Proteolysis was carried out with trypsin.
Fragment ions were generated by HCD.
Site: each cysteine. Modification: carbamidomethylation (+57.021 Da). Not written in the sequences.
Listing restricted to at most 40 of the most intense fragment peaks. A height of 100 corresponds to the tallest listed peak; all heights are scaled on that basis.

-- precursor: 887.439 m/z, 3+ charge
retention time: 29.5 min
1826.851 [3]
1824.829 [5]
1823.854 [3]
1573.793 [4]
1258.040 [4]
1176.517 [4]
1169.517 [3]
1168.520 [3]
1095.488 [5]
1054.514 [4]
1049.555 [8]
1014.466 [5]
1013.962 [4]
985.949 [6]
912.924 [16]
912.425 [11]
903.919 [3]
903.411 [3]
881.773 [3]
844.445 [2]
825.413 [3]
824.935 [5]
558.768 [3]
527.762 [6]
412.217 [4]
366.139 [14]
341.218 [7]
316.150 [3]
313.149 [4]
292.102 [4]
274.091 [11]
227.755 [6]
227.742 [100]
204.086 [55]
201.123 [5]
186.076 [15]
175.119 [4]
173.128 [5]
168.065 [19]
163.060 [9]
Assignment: SLDSCPSQVLPQDGQVTATHPTPPK
Posterior probability: 60%
Peak annotations: 173.128 is a2 | 201.123 is b2 | 316.150 is b3 | 341.218 is y3 | 1049.555 is y20 2+ | 1573.793 is y15